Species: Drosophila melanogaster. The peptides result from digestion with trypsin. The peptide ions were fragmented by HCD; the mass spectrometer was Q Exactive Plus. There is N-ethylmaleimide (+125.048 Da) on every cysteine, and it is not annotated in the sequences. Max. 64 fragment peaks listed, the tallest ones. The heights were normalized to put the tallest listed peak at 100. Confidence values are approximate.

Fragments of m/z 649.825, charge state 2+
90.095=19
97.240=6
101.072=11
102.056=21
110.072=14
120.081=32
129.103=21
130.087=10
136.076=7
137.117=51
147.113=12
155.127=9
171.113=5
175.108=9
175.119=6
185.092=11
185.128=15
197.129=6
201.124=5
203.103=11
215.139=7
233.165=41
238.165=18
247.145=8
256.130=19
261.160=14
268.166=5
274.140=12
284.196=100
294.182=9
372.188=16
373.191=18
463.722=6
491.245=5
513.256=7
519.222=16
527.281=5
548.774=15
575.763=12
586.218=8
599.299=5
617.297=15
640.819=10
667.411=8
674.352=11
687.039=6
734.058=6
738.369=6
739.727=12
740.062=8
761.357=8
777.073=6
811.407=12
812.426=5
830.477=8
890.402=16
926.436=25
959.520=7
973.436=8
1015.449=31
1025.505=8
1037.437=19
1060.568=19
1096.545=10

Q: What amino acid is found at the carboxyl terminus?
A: Arginine [R].

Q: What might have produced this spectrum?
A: TTAVDHFQDVR(+10.01)
Reliability: 0.99

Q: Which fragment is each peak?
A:
284.196  y(2)
120.081  imm. F
1015.449  b(9)
926.436  y(7)
256.130  b(3)-H2O
548.774  y(9)++
185.128  y(1)
110.072  imm. H
274.140  b(3)
811.407  y(6)
101.072  imm. Q
185.092  b(2)-H2O
674.352  y(5)
203.103  b(2)
1096.545  y(9)
640.819  prec-H2O++
175.108  a(2)
1025.505  y(8)
513.256  y(8)++
463.722  y(7)++
527.281  y(4)
171.113  AV internal
599.299  y(10)++

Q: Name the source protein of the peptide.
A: NADPH-dependent diflavin oxidoreductase 1 (CG13667-RB, D0IQG3), residues 207 to 217 (shared; other genes: 2).

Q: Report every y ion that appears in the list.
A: y1, y2, y4, y5, y6, y7, y8, y9 and y10.

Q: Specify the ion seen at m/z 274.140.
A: Assignment for m/z 274.140: b(3), i.e. the first 3 residues (TTA), charge 1+.